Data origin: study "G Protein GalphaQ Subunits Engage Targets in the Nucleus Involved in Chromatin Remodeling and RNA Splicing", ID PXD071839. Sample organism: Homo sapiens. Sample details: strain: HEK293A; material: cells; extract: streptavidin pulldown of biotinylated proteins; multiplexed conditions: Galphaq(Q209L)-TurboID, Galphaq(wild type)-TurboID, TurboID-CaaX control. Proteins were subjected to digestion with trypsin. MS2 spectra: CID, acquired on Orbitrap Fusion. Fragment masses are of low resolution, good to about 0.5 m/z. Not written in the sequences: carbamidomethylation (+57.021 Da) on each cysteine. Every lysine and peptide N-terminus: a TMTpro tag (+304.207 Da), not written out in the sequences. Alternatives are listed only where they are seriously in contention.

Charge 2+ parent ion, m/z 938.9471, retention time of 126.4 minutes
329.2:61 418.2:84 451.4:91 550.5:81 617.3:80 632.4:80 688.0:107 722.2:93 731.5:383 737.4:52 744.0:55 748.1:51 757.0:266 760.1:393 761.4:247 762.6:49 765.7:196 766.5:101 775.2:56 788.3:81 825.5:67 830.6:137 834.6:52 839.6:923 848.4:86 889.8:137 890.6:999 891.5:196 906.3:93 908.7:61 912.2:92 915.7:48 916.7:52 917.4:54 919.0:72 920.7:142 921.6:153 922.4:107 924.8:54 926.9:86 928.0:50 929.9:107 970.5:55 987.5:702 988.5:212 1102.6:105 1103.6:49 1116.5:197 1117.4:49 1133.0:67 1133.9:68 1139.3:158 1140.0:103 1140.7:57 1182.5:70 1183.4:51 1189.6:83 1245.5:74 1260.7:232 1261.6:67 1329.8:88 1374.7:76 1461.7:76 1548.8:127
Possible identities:
* LDVEEPDSANSSFY (99%)
Modifications: only the fixed ones | Monoisotopic mass: 1875.8699 Da | Error: +5.2 ppm | Matched intensity: 42% | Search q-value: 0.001 | From protein: Nuclear mitotic apparatus protein 1 (NUMA1, Q14980) | Taxon: Homo sapiens | Observed mass: 1875.880 Da | Termini: one end was not made by the enzyme
Fragment matches:
329.2 61 y2
418.2 84 none
451.4 91 none
550.5 81 none
617.3 80 y5
632.4 80 b3
688.0 107 none
722.2 93 none
731.5 383 none
737.4 52 none
744.0 55 none
748.1 51 none
757.0 266 none
760.1 393 none
761.4 247 b4
762.6 49 b4 iso1
765.7 196 none
766.5 101 none
775.2 56 none
788.3 81 none
825.5 67 none
830.6 137 none
834.6 52 none
839.6 923 none
848.4 86 none
889.8 137 none
890.6 999 b5
891.5 196 b5 iso1
906.3 93 none
908.7 61 none
912.2 92 none
915.7 48 none
916.7 52 none
917.4 54 none
919.0 72 none
920.7 142 none
921.6 153 none
922.4 107 none
924.8 54 none
926.9 86 none
928.0 50 none
929.9 107 p-H2O(2+)
970.5 55 none
987.5 702 y9
988.5 212 y9 iso1
1102.6 105 b7
1103.6 49 b7 iso1
1116.5 197 y10
1117.4 49 y10 iso1
1133.0 67 none
1133.9 68 none
1139.3 158 none
1140.0 103 none
1140.7 57 none
1182.5 70 none
1183.4 51 none
1189.6 83 b8
1245.5 74 y11
1260.7 232 b9
1261.6 67 b9 iso1
1329.8 88 none
1374.7 76 b10
1461.7 76 b11
1548.8 127 b12